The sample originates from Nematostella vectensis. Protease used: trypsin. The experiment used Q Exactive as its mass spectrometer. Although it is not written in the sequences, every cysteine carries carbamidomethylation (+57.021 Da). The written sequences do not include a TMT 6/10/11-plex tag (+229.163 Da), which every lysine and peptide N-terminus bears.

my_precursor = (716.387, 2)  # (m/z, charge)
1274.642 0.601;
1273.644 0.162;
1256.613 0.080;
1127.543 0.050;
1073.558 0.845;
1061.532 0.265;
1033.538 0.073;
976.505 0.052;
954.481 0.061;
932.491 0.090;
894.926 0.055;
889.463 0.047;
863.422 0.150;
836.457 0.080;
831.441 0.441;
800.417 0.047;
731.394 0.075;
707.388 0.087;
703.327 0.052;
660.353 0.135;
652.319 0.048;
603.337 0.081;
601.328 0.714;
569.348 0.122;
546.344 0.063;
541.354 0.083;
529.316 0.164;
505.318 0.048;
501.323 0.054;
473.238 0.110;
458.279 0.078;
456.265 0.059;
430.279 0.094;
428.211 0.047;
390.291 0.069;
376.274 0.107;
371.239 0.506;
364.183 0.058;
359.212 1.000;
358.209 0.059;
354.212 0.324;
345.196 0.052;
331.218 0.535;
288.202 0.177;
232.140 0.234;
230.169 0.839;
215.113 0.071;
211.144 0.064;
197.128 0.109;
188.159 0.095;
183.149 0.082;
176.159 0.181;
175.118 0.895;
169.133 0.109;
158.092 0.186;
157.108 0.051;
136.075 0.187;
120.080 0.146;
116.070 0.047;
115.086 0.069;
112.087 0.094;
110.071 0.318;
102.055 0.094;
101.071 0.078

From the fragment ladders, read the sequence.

Taking the precursor at m/z 716.387 with its charge of 2+, we get a neutral mass of 1430.759 Da.

From the C-terminus, the y series, with water plus one proton (19.018) as its origin:
y1 175.118: +156.100 = R
y3 371.239: +196.121 = maybe P + V; order not shown
y5 601.328: +230.089 = maybe E + T, or M + V; order not shown
y7 863.422: +262.094 = maybe D + F, or M + M; order not shown
y8 976.505: +113.083 = L/I
y9 1073.558: +97.053 = P
From the last y ion up to MH+: 358.21 = E with the terminal +229.16

The b series is read from the N-terminus and starts from a proton (1.007):
b1 359.212: +358.205 = E with the terminal +229.16
b2 456.265: +97.053 = P
b3 569.348: +113.083 = L/I
b5 831.441: +262.093 = maybe D + F, or M + M; order not shown
b6 932.491: +101.050 = T
b7 1061.532: +129.041 = E
From the last b ion to the whole peptide (MH+ - H2O): 352.22 = an unread stretch

These steps get as far as EPL[262.093 Da]TE[196.121 Da]R, leaving the gaps open. L stands for leucine or isoleucine, which have the same mass.

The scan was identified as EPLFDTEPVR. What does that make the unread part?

262.093 = FD (calculated 262.095)
196.121 = PV (calculated 196.121)
Whole peptide: calculated 1430.761 Da, measured 1430.759.

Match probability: 0.99
Peak identities: 102.055 E immonium; 112.087 R-NH3 immonium; 120.080 F immonium; 157.108 y1-H2O; 158.092 y1-NH3; 169.133 internal PV-CO; 175.118 y1; 183.149 internal PL-CO; 197.128 internal PV; 211.144 internal PL; 230.169 tag ion; 331.218 a1; 354.212 y3-NH3; 358.209 internal PLF; 359.212 b1; 371.239 y3; 456.265 b2; 473.238 internal PLFD; 541.354 a3; 569.348 b3; 601.328 y5; 703.327 internal PLFDTE; 831.441 b5; 863.422 y7; 932.491 b6; 976.505 y8; 1033.538 a7; 1061.532 b7; 1073.558 y9